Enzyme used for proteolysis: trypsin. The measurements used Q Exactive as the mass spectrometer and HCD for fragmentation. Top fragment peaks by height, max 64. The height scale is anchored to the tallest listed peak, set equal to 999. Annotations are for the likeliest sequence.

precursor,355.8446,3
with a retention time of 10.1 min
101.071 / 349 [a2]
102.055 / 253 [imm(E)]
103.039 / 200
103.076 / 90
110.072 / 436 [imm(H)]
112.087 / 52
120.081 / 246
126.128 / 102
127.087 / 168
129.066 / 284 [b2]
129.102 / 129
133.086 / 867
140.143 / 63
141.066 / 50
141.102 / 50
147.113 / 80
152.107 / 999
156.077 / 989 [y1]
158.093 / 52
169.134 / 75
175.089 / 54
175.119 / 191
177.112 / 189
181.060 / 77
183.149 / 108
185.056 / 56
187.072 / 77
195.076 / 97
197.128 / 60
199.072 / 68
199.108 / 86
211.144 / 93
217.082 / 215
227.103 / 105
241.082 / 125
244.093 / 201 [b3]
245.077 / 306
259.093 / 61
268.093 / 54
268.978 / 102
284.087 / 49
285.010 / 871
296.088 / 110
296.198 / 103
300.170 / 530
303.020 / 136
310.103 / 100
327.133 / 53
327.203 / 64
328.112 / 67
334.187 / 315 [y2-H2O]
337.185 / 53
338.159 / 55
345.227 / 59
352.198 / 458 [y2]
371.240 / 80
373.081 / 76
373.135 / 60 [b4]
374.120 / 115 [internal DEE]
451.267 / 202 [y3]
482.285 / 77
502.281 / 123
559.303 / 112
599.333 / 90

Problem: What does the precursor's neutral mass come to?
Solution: 1064.512 Da [(m/z − 1.00728) × 3].

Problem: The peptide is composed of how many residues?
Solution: Its length is 9 residues.

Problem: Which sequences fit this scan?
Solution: GADEELVK[Crotonyl]H, 0.90

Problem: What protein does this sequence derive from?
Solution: Elongation factor Ts (tsf, P0A6P3), residues 160 to 168.

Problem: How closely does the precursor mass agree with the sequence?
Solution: Error -1.8 ppm vs. calculated m/z 355.8452.

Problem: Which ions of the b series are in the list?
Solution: b2, b3 and b4.